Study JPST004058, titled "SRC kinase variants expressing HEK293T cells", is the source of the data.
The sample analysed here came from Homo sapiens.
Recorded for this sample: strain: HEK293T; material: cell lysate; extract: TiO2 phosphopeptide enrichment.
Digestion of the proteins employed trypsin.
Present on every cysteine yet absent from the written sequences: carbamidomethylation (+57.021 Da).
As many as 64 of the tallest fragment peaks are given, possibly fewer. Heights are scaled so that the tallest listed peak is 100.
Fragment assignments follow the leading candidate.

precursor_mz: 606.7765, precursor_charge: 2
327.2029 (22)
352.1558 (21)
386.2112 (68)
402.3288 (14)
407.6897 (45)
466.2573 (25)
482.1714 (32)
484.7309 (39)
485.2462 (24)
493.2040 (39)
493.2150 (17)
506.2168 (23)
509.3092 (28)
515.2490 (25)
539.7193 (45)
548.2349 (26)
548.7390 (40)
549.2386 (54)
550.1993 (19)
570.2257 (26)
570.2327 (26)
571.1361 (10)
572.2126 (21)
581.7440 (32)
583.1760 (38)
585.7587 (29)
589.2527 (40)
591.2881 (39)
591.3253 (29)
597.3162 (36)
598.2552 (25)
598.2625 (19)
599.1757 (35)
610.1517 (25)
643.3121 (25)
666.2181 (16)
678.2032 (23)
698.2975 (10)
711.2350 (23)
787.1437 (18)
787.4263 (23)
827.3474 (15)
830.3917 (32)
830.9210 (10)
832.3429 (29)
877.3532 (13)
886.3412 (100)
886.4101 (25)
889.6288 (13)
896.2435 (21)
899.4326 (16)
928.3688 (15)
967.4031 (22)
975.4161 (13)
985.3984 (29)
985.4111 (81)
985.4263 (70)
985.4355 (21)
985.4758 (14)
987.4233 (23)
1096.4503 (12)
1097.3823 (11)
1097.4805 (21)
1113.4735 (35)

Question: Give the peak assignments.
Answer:
| m/z | ion |
|---|---|
| 886.3412 | y6 |
| 985.4111 | y7 |
| 386.2112 | y3 |
| 1113.4735 | y8 |
| 570.2327 | b4 |
| 548.2349 | y8-H2O++ |
| 515.2490 | y4 |
| 643.3121 | y5 |
| 327.2029 | b3 |
| 967.4031 | y7-H2O |
| 598.2625 | prec-NH3++ |
| 493.2150 | y7++ |
| 827.3474 | b6 |
| 1096.4503 | y8-NH3 |
| 698.2975 | b5 |

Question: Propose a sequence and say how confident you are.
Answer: VQVY[Phospho]QEPNR
ID confidence: confident

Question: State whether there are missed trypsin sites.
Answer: Zero missed sites.

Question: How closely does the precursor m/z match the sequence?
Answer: theoretical_mz=606.7741; error=+4.0 ppm.